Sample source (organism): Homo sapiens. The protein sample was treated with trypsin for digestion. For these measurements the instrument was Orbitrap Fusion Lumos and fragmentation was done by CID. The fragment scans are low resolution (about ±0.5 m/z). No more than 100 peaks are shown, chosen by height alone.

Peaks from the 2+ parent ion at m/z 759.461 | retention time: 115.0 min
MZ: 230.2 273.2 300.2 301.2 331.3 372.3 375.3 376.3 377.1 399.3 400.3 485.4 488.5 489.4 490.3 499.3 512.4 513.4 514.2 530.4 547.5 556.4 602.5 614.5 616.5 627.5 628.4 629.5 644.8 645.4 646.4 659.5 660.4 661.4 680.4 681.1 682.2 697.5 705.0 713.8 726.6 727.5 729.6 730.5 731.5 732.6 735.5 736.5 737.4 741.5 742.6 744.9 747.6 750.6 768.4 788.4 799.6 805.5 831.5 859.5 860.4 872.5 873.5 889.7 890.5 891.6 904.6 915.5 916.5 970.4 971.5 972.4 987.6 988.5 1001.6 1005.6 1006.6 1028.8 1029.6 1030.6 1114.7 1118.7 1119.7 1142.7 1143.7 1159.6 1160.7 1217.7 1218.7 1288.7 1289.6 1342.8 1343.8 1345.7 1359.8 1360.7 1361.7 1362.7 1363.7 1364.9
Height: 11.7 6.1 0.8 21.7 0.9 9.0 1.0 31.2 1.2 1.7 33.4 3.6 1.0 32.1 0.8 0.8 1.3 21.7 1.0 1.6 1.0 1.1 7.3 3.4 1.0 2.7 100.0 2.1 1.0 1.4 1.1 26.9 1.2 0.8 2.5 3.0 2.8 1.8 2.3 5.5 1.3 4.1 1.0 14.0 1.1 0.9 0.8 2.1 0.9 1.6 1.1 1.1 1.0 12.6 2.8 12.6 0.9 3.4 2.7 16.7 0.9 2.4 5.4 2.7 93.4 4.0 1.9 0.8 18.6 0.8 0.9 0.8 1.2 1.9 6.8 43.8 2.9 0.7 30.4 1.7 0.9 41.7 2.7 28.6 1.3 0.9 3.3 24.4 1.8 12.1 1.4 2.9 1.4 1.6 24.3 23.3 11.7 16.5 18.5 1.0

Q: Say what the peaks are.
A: a1 273.2; b1 301.2; a2 372.3; y1 376.3; y1 M+1 377.1; b2 400.3; a3 485.4; y2 489.4; y2 M+1 490.3; b3 513.4; y3 602.5; b4 628.4; b4 M+1 629.5; y4 659.5; y4 M+1 660.4; y5 730.5; y5 M+1 731.5; prec-H2O++ 750.6; b5 788.4; a6 831.5; b6 859.5; b6 M+1 860.4; y6-H2O 872.5; y6-NH3 873.5; y6 890.5; y6 M+1 891.6; b7 916.5; a8 1001.6; y7 1005.6; y7 M+1 1006.6; b8 1029.6; b8 M+1 1030.6; y8 1118.7; y8 M+1 1119.7; b9 1142.7; b9 M+1 1143.7; y9 1217.7; y9 M+1 1218.7

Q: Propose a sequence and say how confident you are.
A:
  [TMT6plex]-AVIDC[Carbamidomethyl]AGILK[TMT6plex]	0.99

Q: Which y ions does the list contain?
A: y1, y2, y3, y4, y5, y6, y7, y8 and y9.

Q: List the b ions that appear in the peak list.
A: b1, b2, b3, b4, b5, b6, b7, b8 and b9.

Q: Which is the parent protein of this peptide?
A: Nuclear factor of activated T-cells, cytoplasmic 1 (NFATC1, O95644), residues 529 to 538.

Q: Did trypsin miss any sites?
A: None.